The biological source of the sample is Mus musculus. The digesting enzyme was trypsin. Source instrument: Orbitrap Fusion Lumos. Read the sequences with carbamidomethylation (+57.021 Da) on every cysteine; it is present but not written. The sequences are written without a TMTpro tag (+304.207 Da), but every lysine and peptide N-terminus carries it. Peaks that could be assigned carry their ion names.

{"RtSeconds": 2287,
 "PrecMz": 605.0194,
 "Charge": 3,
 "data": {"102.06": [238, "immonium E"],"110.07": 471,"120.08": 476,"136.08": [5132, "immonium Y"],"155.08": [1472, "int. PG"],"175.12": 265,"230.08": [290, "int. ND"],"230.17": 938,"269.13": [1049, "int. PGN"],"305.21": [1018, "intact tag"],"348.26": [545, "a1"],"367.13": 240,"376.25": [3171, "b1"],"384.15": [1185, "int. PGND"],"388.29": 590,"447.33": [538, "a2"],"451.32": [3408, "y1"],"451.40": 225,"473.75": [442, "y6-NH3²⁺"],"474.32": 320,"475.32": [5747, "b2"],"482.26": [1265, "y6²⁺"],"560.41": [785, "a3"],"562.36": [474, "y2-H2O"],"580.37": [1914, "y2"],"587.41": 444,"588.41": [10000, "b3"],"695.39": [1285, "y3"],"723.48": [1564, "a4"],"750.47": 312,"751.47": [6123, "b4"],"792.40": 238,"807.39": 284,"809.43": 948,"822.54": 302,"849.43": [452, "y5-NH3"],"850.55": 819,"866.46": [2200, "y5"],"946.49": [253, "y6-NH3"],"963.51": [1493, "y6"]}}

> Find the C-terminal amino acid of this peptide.
Lysine (K)

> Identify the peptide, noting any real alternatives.
AVLYVPGNDEK (99%)

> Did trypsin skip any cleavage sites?
It has none.

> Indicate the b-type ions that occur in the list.
b1, b2, b3 and b4.

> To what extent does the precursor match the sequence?
Calc. m/z 605.0166, error +4.7 ppm.

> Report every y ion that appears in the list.
y1, y2, y3, y5 and y6.